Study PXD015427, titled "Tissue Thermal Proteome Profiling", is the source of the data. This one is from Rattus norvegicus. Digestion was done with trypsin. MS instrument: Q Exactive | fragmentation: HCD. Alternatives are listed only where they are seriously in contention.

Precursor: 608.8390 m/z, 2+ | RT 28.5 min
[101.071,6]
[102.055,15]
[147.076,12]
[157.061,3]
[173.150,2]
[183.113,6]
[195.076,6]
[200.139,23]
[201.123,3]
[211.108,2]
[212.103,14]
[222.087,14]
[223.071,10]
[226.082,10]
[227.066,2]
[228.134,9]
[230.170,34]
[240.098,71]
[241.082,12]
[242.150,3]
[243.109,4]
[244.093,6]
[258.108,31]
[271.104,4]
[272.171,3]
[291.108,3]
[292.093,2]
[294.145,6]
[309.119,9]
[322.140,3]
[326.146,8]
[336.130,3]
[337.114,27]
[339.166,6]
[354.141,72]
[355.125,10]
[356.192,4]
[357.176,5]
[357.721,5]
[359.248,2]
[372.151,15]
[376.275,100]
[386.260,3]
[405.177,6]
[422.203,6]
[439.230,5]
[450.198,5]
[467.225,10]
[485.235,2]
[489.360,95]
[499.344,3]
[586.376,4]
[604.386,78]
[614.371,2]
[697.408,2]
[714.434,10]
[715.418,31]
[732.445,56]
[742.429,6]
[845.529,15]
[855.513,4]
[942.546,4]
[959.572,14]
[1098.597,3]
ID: EQNLQDIK(+229.16) (99%)
Calculated mass: 1215.6662 Da
Precursor mass error: -2.3 ppm
Cleavages seen: 6 of 7
Protein match: Alpha-adducin (Add1, Q63028)
Position in protein: 508-515
Residues whose order the peaks leave open: E1-Q2
Peak identities: [(376.275, "y1"), (489.360, "y2"), (604.386, "y3"), (732.445, "y4"), (845.529, "y5"), (959.572, "y6"), (258.108, "b2"), (372.151, "b3"), (485.235, "b4"), (359.248, "y1-NH3"), (586.376, "y3-H2O"), (714.434, "y4-H2O"), (715.418, "y4-NH3"), (357.721, "y4-H2O^2+"), (942.546, "y6-NH3"), (240.098, "b2-H2O"), (241.082, "b2-NH3"), (354.141, "b3-H2O"), (355.125, "b3-NH3"), (467.225, "b4-H2O"), (102.055, "a1"), (200.139, "NL-CO internal"), (228.134, "NL internal"), (242.150, "LQ internal"), (243.109, "QN internal"), (244.093, "QD internal"), (356.192, "QNL internal"), (357.176, "LQD internal"), (101.071, "Q immonium"), (230.170, "cleaved tag")]